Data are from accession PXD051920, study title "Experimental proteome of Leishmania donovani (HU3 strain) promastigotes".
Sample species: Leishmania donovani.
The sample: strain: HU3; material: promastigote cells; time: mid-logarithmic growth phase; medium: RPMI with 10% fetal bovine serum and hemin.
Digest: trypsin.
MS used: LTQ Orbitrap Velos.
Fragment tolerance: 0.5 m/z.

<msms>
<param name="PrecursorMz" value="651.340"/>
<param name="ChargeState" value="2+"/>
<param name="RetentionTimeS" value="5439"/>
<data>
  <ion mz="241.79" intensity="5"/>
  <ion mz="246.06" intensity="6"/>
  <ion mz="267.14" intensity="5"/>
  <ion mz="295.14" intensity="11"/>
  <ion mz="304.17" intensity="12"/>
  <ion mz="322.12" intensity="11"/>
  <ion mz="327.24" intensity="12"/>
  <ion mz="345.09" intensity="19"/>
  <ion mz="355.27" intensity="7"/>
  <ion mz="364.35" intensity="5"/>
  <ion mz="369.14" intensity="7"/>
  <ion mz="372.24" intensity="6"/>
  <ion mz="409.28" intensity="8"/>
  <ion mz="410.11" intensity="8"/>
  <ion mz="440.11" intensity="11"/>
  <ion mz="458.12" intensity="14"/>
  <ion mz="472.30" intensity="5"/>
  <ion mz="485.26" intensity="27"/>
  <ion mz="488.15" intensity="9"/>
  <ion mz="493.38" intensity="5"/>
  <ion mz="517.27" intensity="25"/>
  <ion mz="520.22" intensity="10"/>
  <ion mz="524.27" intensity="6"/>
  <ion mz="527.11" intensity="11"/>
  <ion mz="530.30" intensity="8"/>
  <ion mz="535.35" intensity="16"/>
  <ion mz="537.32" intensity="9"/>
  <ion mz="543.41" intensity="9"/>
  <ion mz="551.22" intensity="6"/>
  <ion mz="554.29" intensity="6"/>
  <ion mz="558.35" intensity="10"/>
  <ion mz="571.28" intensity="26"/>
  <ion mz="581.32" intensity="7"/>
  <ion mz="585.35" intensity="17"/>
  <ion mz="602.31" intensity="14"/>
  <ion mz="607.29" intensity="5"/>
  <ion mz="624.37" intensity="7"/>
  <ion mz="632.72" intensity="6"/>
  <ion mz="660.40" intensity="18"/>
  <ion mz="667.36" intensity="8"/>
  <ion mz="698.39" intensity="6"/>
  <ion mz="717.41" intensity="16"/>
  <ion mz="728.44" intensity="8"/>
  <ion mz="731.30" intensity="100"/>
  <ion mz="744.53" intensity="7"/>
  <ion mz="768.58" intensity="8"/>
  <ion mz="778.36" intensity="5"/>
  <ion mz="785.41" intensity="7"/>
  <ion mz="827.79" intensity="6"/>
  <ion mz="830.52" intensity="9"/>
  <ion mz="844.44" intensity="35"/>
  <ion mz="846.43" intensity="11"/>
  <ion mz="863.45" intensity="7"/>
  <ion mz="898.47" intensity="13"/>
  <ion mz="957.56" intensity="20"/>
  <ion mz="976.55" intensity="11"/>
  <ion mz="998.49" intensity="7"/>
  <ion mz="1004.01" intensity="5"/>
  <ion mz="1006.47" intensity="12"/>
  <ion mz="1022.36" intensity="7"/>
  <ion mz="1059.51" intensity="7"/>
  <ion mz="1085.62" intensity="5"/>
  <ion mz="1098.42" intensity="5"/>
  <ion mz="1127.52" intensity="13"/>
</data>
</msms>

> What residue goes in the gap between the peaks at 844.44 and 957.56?
The match is leucine or isoleucine (L/I): gap 113.12, residue mass 113.08.

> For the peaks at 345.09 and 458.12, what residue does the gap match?
The interval measures 113.03 and matches leucine or isoleucine (L/I), residue mass 113.08.

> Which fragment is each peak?
304.17 y2 +ER | 517.27 y4 +NV | 660.40 y5 +E[Methyl] | 731.30 y6 +A | 844.44 y7 +I | 957.56 y8 +L | 1085.62 y9 +Q | 543.41 y9++ | 345.09 b3 +SEQ | 458.12 b4 +L | 571.28 b5 +I | 785.41 b7 +AE[Methyl] | 998.49 b9 +NV | 1127.52 b10 +E | 327.24 b3-H2O | 440.11 b4-H2O | 554.29 b5-NH3 | 624.37 b6-H2O

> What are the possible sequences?
SEQLIAE[Methyl]NVER (prob. 0.90)